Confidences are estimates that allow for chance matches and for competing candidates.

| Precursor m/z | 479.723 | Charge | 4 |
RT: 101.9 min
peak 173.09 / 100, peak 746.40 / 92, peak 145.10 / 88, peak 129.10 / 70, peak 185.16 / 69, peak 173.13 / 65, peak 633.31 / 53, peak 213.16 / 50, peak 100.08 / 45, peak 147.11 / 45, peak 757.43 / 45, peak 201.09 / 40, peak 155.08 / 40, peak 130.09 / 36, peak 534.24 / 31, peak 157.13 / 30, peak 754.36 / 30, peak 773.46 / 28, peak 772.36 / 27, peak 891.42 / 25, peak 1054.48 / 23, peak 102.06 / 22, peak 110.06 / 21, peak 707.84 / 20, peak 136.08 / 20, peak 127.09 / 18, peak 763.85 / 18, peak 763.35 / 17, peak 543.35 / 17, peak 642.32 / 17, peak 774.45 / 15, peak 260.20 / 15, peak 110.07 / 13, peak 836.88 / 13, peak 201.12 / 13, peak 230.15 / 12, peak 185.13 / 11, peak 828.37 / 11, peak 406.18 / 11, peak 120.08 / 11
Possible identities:
#1 ATAEEMTKYHSDEYIK [99%]
PTMs: none | Elemental formula: C83H126N20O30S | Explained intensity: 57% | Precursor neutral mass: 1914.863 Da | Order taken from the database: A1-T2, T7-K8, S11-Y14
Annotation: 147.11 is y1; 260.20 is y2; 754.36 is y6; 891.42 is y7; 1054.48 is y8; 642.32 is y10²⁺; 707.84 is y11²⁺; 772.36 is y12²⁺; 836.88 is y13²⁺; 173.09 is b2; 129.10 is y1-H2O; 130.09 is y1-NH3; 633.31 is y10-H2O²⁺; 763.35 is y12-H2O²⁺; 763.85 is y12-NH3²⁺; 828.37 is y13-NH3²⁺; 155.08 is b2-H2O; 145.10 is a2; 201.09 is internal AE; 230.15 is internal TK; 102.06 is imm. E; 110.07 is imm. H; 136.08 is imm. Y

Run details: Species of origin: Homo sapiens. Recorded for this sample: material: cell line; strain: PEO1. Proteolysis was carried out with trypsin. Fragmentation used: HCD.